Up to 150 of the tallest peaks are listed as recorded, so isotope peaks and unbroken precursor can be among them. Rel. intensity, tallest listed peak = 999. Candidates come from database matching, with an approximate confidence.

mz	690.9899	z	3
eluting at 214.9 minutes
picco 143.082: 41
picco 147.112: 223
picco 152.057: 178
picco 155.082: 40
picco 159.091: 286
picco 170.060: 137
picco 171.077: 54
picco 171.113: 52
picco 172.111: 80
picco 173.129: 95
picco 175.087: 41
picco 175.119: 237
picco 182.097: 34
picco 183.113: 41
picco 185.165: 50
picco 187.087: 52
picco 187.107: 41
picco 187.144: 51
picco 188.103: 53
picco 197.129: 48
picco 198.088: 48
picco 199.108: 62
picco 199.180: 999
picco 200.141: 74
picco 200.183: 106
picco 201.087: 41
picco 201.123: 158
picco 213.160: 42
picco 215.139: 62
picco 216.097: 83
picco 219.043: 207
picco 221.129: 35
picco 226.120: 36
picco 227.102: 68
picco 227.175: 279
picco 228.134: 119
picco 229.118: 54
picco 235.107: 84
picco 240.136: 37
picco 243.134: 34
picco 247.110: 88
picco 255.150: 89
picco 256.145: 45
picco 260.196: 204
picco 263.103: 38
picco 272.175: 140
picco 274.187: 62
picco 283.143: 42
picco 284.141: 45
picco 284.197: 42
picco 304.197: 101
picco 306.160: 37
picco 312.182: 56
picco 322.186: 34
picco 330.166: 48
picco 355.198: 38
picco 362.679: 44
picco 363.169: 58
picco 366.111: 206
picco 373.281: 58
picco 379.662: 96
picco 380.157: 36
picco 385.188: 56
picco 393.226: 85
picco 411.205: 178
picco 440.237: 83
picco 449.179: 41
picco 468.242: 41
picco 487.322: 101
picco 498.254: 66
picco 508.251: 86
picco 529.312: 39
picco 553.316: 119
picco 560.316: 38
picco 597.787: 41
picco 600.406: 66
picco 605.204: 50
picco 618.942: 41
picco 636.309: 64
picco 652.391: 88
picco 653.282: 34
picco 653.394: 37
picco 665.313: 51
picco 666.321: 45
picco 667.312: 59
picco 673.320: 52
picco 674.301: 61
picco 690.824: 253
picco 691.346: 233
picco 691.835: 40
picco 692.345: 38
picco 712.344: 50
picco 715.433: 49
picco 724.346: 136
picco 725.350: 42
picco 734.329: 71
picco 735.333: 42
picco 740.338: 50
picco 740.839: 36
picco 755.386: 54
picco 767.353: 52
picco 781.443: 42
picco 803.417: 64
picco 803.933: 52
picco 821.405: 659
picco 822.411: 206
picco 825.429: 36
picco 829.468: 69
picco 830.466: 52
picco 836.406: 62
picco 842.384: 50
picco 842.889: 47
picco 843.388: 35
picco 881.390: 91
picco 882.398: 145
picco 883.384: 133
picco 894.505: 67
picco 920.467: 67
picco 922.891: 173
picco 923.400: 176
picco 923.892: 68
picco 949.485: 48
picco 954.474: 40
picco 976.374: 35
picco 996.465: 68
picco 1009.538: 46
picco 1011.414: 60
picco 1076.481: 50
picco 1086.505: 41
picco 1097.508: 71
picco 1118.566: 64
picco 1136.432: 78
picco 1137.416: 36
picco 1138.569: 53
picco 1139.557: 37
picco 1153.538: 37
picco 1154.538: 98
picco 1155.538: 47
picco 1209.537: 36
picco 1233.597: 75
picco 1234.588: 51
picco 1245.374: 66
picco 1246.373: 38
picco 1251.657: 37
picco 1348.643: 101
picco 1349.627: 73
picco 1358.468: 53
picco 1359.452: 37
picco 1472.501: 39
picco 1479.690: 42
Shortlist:
1. LIC(cm)GFMDDC(cm)KNDINLLK [low]
2. LIC(cm)GFMDDC(cm)KNDINILK [low]
Leucine and isoleucine cannot be told apart here.
Peak annotations (best match):
y1 147.112
y3++ 187.144
a2 199.180
a2 M+1 200.183
b2 227.175
y2 260.196
internal C(cm)GF 366.111
y3 373.281
y4 487.322
y5 600.406
y6 715.433
y12++ 740.338
y12++ M+1 740.839
y7 829.468
y7 M+1 830.466
y14++ 842.384
y14++ M+1 842.889
y14++ M+2 843.388
y15++ 922.891
y15++ M+1 923.400
y9 1118.566
y10 1233.597
y11 1348.643
y12 1479.690

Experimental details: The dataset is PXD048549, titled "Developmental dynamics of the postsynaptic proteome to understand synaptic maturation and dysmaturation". Species listed for the study: Callithrix jacchus and Mus musculus. Sample conditions: health: normal; time: adult; extract: postsynaptic density fraction. Digested with trypsin. Acquired on Q Exactive HF-X with HCD.